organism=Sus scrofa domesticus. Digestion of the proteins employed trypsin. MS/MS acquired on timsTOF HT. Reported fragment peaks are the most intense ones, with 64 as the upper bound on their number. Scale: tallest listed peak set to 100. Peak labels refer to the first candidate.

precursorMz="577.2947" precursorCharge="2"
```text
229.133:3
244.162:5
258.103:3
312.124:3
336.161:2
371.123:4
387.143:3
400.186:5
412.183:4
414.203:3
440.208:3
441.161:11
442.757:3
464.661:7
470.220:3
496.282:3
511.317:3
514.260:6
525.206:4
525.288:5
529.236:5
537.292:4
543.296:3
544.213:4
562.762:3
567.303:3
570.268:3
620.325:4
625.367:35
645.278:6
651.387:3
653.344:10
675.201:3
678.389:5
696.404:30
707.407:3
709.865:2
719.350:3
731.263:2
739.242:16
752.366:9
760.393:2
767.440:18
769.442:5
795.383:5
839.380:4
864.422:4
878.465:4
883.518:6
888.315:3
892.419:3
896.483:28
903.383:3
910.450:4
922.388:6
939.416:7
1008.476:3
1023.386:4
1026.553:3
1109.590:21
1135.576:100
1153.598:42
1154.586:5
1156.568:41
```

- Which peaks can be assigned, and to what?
  244.162 y2 | 511.317 y5 | 625.367 y7 | 696.404 y8 | 767.440 y9 | 896.483 y10 | 839.380 b9 | 878.465 y10-H2O | 441.161 b4-NH3 | 892.419 b10-H2O

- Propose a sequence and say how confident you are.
  QEEAAGGPVAPK
Assignment confidence: 0.99

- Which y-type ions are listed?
  y2, y5, y7, y8, y9 and y10.

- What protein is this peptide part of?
  Vasodilator-stimulated phosphoprotein (VASP, A0A8D1F6U7), residues 335 to 346; it is shared, with other genes numbering 1.

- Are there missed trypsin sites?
  Zero missed sites.